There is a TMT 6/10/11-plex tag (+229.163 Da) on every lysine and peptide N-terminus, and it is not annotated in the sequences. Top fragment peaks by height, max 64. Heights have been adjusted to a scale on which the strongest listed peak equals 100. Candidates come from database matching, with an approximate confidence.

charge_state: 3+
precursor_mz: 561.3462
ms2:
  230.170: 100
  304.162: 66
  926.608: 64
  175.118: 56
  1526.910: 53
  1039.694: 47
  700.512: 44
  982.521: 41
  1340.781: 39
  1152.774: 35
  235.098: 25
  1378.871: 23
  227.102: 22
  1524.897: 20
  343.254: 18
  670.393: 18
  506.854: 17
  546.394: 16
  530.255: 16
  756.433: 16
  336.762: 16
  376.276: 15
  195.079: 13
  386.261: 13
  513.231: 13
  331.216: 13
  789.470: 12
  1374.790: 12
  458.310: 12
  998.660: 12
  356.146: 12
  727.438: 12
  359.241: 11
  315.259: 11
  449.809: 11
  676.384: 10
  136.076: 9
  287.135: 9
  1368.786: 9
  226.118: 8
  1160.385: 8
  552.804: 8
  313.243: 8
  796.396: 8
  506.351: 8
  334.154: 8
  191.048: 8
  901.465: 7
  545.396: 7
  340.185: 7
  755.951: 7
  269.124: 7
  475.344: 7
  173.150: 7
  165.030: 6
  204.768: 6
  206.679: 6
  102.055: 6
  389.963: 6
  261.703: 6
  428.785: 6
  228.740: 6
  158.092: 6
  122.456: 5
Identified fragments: y1 +R 175.118, y2 +E 304.162, y4 +PE 530.255, y8 982.521, y9^2 +K 670.393, b1 +I 343.254, b2 +K 700.512, b4 +PE 926.608, b5 +I 1039.694, b6 +L 1152.774, b8 +PE 1378.871, y1-NH3 158.092, y2-NH3 287.135, y4-NH3 513.231, a1 315.259, internal-PE 227.102, internal-PEI 340.185, internal-PEE 356.146, imm E 102.055, intact tag 230.170
Best match: IKPEILPEER
Est. probability: 0.99
Matched intensity: 54%
Bond coverage: 7 of 9
From protein: Cold shock domain-containing protein E1 (CSDE1, A0A8C0S5A5)
Protein's organism: Canis lupus
Neutral mass: 1681.017 Da

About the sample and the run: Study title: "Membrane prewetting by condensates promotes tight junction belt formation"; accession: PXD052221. The sample comes from Canis lupus familiaris. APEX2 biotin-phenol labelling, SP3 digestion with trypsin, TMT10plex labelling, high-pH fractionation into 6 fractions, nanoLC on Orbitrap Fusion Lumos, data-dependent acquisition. Recorded for this sample: strain: MDCK-II. Digested with trypsin. For these measurements the instrument was Orbitrap Fusion Lumos.